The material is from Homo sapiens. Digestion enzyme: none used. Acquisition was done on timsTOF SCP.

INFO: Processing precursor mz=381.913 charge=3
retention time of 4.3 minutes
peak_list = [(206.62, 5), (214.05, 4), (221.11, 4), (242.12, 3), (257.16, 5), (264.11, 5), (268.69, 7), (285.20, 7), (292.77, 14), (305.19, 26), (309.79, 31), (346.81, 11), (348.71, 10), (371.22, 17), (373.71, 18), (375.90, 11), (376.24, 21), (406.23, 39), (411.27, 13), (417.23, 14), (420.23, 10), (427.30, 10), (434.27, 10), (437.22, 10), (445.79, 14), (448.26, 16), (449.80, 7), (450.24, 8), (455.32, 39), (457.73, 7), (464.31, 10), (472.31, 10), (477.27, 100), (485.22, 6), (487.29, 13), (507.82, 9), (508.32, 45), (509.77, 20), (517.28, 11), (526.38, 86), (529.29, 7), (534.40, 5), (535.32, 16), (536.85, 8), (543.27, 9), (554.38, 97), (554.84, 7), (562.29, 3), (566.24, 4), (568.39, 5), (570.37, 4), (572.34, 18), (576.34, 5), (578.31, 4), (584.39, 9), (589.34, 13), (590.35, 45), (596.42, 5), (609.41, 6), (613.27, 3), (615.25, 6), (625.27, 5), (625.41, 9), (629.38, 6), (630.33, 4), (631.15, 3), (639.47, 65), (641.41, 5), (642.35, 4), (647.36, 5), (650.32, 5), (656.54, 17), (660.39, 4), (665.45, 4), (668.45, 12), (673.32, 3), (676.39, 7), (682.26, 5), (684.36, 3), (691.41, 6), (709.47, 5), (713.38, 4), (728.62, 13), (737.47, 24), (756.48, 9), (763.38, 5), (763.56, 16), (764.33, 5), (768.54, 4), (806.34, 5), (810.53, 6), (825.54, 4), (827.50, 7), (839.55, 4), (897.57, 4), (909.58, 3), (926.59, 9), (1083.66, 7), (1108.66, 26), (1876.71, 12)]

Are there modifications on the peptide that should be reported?
None to report.

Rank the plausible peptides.
AVRKVLATSAK
ID confidence: firm, 99%

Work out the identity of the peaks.
  268.69 b5-H2O^2
  305.19 y3
  375.90 prec-H2O^3
  376.24 prec-NH3^3
  406.23 y4
  411.27 b8-H2O^2
  455.32 b4
  477.27 y5
  526.38 a5
  536.85 y10^2
  554.38 b5
  572.34 y6-H2O
  590.35 y6
  839.55 b8
  909.58 b9-NH3
  926.59 b9

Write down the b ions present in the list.
b4, b5, b8 and b9.

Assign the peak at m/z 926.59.
What appears at m/z 926.59 is b9, namely the first 9 residues (AVRKVLATS), charge 1+.